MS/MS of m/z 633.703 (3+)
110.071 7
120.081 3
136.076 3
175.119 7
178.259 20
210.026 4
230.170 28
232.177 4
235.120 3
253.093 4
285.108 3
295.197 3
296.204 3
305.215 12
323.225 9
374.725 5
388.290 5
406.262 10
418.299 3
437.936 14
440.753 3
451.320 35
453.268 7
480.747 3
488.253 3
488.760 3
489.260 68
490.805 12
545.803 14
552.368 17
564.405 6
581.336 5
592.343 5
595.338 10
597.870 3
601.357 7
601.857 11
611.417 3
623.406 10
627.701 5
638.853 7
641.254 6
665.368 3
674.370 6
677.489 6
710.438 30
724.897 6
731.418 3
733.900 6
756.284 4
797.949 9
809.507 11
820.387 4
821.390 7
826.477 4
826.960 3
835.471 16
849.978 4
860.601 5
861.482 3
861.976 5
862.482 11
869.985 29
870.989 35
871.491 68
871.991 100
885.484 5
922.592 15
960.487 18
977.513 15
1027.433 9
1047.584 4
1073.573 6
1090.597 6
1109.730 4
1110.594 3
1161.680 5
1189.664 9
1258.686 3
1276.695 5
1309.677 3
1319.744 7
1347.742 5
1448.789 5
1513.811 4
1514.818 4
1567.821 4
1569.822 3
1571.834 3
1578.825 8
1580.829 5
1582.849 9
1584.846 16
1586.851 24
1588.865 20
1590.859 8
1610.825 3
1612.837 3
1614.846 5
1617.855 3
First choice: (+304.21)-TWRNDLVSATK(+304.21) (confidence 99%)
Modifications: a TMTpro tag on the N-terminus and a TMTpro tag on K11
Theoretical neutral mass: 1898.0871 Da
Explained intensity: 36%
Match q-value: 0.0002
Protein match: Inter-alpha-trypsin inhibitor heavy chain H2 (Itih2, Q61703)
Protein's organism: Mus musculus
Measured neutral mass: 1898.087 Da
Stretches of unproven order: none
Fragment ions:
- 305.215: cleaved tag
- 374.725: b3 2+
- 406.262: b1
- 451.320: y1
- 480.747: b5-NH3 2+
- 489.260: b5 2+
- 545.803: b6 2+
- 552.368: y2
- 592.343: b2
- 595.338: b7 2+
- 623.406: y3
- 627.701: precursor-H2O 3+
- 638.853: b8 2+
- 665.368: b9-H2O 2+
- 674.370: b9 2+
- 710.438: y4
- 724.897: b10 2+
- 731.418: b3-NH3
- 809.507: y5
- 862.482: b4
- 922.592: y6
- 960.487: b5-NH3
- 977.513: b5
- 1073.573: b6-NH3
- 1090.597: b6
- 1189.664: b7
- 1258.686: b8-H2O
- 1276.695: b8
- 1319.744: a9
- 1347.742: b9
- 1448.789: b10

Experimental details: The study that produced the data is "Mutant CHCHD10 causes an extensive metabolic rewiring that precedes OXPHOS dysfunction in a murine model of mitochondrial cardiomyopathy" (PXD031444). The sample derives from Mus musculus. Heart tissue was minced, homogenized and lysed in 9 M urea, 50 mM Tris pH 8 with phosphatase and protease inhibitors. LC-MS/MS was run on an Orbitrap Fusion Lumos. Recorded for this sample: material: heart. Digestion was done with trypsin. Instrument: Orbitrap Fusion Lumos, HCD.